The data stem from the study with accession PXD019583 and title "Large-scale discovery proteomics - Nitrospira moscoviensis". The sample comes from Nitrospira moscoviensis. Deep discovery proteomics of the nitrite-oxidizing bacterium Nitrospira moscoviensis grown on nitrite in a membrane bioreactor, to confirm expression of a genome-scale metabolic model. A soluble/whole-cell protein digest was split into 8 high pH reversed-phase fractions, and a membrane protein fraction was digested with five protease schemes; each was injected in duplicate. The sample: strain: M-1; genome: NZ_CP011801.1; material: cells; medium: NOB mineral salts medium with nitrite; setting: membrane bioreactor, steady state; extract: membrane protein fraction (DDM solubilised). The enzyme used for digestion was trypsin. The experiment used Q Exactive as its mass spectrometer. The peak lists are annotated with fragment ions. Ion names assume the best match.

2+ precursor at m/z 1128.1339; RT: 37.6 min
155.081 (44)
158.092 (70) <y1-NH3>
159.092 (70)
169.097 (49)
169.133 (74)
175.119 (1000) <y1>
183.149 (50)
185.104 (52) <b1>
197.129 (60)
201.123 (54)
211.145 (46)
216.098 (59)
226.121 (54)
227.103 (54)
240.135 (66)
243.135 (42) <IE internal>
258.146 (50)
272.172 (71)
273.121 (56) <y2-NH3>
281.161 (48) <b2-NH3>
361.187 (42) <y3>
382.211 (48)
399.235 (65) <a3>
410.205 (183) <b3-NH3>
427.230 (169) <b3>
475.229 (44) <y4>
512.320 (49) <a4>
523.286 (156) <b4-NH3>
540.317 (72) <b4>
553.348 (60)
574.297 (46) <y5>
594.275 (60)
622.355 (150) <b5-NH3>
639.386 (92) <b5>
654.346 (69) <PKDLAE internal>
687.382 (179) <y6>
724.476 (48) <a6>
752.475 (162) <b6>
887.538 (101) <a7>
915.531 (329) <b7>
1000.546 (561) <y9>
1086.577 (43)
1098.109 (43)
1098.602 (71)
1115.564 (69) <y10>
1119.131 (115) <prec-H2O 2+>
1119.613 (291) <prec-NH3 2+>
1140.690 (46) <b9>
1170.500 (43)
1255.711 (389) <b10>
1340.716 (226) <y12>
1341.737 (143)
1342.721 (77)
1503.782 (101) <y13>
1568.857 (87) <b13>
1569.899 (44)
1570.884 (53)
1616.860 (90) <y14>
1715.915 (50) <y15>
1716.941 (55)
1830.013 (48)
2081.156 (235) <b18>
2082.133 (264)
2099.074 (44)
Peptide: [Formyl]-RIEIVLYPKDLAEIVNADR
Certainty: highly likely, 90%
Other candidates: none close
Molecular formula: C101H167N27O31
Bond coverage: 13 of 18
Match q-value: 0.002
From protein: OmpA-like domain-containing protein (NITMOv2_2507, A0A0K2GD97)
Location: 495-513
Protein's organism: Nitrospira moscoviensis
Order taken from the database: I2-E3, P8-K9, L11-E13, A17-D18